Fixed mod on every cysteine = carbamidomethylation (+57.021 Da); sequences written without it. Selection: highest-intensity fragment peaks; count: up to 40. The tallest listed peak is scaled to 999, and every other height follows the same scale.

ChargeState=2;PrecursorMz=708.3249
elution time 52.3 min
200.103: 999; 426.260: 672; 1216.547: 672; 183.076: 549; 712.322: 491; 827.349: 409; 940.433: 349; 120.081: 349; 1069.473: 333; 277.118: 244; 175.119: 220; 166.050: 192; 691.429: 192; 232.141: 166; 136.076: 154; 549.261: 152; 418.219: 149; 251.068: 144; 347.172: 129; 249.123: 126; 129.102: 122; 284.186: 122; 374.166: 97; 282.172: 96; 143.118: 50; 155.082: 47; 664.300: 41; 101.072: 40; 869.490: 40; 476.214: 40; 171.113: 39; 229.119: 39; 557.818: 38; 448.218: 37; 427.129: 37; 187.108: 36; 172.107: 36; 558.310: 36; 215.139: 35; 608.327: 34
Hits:
1. AQFEIDYMWGR - 99%
Mods: none; Backbone bonds with an ion: 9 of 10; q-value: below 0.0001; Taxon: Myxococcus xanthus; Measured neutral mass: 1414.635 Da
Explained peaks: immonium Q at 101.07; immonium F at 120.08; immonium Y at 136.08; a2 at 172.11; y1 at 175.12; b2-NH3 at 183.08; b2 at 200.10; internal ID at 229.12; y2 at 232.14; internal FE-CO at 249.12; internal FE at 277.12; b3 at 347.17; y3 at 418.22; a4 at 448.22; b4 at 476.21; y4 at 549.26; y10-NH3²⁺ at 664.30; y5 at 712.32; y6 at 827.35; y7 at 940.43; y8 at 1069.47; y9 at 1216.55

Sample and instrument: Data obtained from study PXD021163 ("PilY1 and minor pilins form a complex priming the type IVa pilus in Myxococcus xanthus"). The biological material was derived from Myxococcus xanthus DK 1622. Sample conditions: strain: DK1622 derivative. Peptides were produced with trypsin as the protease. Instrument for these spectra: Q Exactive.